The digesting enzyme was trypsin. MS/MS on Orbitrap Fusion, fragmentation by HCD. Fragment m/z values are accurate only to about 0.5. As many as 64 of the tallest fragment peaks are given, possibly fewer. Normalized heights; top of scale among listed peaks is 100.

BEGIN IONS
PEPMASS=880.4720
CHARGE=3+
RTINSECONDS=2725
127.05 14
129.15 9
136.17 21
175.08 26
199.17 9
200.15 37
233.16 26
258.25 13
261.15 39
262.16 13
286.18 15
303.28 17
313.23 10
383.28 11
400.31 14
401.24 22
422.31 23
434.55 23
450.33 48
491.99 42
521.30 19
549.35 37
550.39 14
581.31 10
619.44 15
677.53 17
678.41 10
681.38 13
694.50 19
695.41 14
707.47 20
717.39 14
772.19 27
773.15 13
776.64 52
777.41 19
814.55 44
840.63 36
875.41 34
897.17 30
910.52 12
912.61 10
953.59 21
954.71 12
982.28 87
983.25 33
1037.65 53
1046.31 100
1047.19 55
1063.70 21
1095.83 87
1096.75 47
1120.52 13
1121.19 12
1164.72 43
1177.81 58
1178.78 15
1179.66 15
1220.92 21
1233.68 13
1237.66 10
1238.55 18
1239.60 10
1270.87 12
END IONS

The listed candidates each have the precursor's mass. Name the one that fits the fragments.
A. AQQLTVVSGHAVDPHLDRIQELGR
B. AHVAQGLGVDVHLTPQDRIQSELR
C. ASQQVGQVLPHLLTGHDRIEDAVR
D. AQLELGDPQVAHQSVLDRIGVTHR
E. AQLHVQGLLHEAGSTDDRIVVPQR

Chosen: E (AQLHVQGLLHEAGSTDDRIVVPQR).

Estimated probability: 99%
Matched peaks:
175.08 → y1
200.15 → b2
286.18 → y2-NH3
303.28 → y2
313.23 → b3
383.28 → y3-NH3
400.31 → y3
422.31 → a4
434.55 → y7^2
450.33 → b4
491.99 → y8^2
581.31 → y5-NH3
677.53 → b6
694.50 → y6-NH3
707.47 → y13^2
717.39 → b7-NH3
772.19 → y14^2 or b15^2
776.64 → y21^3
814.55 → y22^3
840.63 → y15^2
897.17 → y16^2
953.59 → y17^2
982.28 → y18^2
1046.31 → y19^2
1095.83 → y20^2
1120.52 → b21^2
1220.92 → y22^2